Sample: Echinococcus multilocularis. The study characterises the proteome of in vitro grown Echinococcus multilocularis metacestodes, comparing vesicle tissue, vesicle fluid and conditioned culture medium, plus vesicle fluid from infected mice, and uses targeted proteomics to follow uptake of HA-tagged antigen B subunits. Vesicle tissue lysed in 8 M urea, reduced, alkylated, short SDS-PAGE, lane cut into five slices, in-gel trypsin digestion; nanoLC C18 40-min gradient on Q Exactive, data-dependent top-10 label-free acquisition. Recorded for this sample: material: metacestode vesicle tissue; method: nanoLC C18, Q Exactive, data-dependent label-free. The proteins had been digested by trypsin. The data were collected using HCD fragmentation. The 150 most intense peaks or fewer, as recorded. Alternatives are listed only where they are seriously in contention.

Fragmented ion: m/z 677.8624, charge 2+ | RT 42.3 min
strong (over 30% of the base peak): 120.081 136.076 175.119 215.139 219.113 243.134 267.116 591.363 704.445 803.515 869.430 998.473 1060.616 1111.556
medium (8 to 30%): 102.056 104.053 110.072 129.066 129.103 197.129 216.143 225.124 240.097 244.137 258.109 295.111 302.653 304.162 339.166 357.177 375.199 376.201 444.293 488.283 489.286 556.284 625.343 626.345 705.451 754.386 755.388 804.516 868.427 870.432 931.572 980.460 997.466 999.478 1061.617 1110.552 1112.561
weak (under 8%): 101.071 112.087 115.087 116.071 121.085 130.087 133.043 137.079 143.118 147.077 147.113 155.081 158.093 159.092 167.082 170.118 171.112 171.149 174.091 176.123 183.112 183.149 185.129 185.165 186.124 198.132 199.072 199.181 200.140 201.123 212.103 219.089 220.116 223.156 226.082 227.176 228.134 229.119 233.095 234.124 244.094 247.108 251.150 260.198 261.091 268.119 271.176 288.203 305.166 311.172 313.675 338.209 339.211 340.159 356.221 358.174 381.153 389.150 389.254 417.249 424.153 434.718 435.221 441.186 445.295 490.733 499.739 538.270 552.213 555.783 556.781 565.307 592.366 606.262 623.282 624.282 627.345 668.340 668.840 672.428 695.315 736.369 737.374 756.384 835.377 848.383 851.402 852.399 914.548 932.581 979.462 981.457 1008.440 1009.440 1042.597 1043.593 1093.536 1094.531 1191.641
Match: YMEQVIFGVLR
How sure: 0.99
Runners-up: none close
Elemental formula: C63H99N15O16S
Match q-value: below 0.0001
Fragment assignments: 101.071 immonium Q, 102.056 immonium E, 104.053 immonium M, 112.087 immonium R-NH3, 120.081 immonium F, 121.085 immonium F 13C, 136.076 immonium Y, 137.079 immonium Y 13C, 158.093 y(1)-NH3, 175.119 y(1), 176.123 y(1) 13C, 267.116 a(2), 268.119 a(2) 13C, 271.176 y(2)-NH3, 288.203 y(2), 295.111 b(2), 339.166 EQV-H2O internal, 357.177 EQV internal, 389.150 MEQ internal, 417.249 VIFG internal, 424.153 b(3), 444.293 y(4), 445.295 y(4) 13C, 552.213 b(4), 591.363 y(5), 592.366 y(5) 13C, 704.445 y(6), 705.451 y(6) 13C, 803.515 y(7), 804.516 y(7) 13C, 914.548 y(8)-NH3, 931.572 y(8), 932.581 y(8) 13C, 1042.597 y(9)-H2O, 1043.593 y(9)-H2O 13C, 1060.616 y(9), 1061.617 y(9) 13C